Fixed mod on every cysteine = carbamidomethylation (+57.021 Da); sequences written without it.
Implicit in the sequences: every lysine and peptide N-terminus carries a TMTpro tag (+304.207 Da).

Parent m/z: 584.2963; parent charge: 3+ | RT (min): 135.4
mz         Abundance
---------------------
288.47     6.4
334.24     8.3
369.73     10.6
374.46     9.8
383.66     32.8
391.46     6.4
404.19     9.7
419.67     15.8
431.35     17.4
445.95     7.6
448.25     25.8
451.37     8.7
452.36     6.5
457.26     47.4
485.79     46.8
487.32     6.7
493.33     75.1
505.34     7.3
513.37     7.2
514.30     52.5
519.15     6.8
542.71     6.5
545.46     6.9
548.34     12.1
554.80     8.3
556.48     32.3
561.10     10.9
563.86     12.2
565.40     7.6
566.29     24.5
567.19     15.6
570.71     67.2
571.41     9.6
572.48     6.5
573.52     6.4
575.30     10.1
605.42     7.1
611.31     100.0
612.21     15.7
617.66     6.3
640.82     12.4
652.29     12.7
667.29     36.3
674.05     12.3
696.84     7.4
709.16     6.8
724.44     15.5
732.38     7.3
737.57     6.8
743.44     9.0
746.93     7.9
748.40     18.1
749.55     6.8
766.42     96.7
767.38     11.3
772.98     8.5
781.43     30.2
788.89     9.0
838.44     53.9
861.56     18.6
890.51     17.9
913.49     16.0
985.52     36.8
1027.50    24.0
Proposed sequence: MCAVFGGIYCLR
Conf.: 99%
Modifications: only the fixed ones | Calculated mass: 1749.8689 Da | Precursor error: -1.1 ppm | Matched intensity: 67% | Cleavages seen: 9 of 11 | Precursor neutral mass: 1749.867 Da | Residues the ladder does not order: M1-A3
What each peak is: 391.46 -> y6++ | 419.67 -> y7++ | 448.25 -> y3 | 457.26 -> b5++ | 485.79 -> b6++ | 493.33 -> y8++ | 505.34 -> b7-H2O++ | 514.30 -> b7++ | 542.71 -> y9++ | 570.71 -> b8++ | 611.31 -> y4 | 612.21 -> y4 isotope | 652.29 -> b9++ | 667.29 -> b3 | 724.44 -> y5 | 732.38 -> b10++ | 748.40 -> b4-H2O | 749.55 -> b4-H2O isotope | 766.42 -> b4 | 767.38 -> b4 isotope | 781.43 -> y6 | 788.89 -> b11++ | 838.44 -> y7 | 913.49 -> b5 | 985.52 -> y8 | 1027.50 -> b7

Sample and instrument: The specimen is from Homo sapiens. Proteome integral solubility alteration (PISA) thermal stability assays were used to find proteins whose thermostability changes with calcium, across human cell lysate, yeast lysate and mouse mitochondria. In these runs, HEK293T lysates treated with EGTA, calcium, magnesium or calcium plus magnesium were heated over a 42-62 °C gradient, and the soluble fractions were TMTpro-multiplexed and fractionated. Sample conditions: strain: HEK293T; material: cell lysate, soluble fraction after heating; treatment: thermal gradient 42-62 °C (PISA); fraction: 3. The peptides come from proteins digested with trypsin. Data were collected with CID fragmentation on Orbitrap Eclipse. The fragment scans are low resolution (about ±0.5 m/z).